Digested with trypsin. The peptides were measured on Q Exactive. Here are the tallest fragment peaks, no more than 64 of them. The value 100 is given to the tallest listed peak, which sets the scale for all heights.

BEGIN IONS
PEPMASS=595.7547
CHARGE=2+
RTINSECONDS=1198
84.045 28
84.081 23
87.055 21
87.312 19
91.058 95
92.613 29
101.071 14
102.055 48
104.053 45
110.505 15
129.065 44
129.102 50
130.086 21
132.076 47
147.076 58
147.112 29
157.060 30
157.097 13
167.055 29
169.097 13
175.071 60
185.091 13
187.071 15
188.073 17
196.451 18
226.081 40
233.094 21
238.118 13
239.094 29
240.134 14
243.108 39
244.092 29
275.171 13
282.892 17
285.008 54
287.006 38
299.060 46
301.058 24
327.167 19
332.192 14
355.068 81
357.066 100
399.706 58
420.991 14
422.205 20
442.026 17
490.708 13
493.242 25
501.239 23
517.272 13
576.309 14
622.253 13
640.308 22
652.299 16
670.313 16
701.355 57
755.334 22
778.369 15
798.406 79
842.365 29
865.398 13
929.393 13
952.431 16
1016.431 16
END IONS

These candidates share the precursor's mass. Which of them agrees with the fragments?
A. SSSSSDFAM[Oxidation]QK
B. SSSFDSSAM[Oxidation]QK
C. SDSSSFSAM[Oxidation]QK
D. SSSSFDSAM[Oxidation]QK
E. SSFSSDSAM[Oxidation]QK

(A)

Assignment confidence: confident
Interpreted peaks:
m/z 175.07: b2
m/z 147.08: a2
m/z 129.10: y1-H2O
m/z 104.05: M immonium
m/z 157.06: b2-H2O
m/z 147.11: y1
m/z 244.09: b3-H2O
m/z 842.37: y7
m/z 84.05: Q-NH3 immonium
m/z 493.24: y4
m/z 84.08: K-NH3 immonium
m/z 755.33: y6
m/z 640.31: y5
m/z 130.09: y1-NH3
m/z 422.21: y3
m/z 1016.43: y9
m/z 952.43: y9-CH4SO
m/z 778.37: y7-CH4SO
m/z 576.31: y5-CH4SO
m/z 101.07: Q immonium
m/z 929.39: y8
m/z 865.40: y8-CH4SO
m/z 275.17: y2
Further peaks fit a co-eluting peptide: NQPSAATETSPPSGQGQK, charge 3, m/z 595.62; its peaks: b2 243.11, y3 332.19, y5 517.27, b7 670.31, y7 701.36, y8 798.41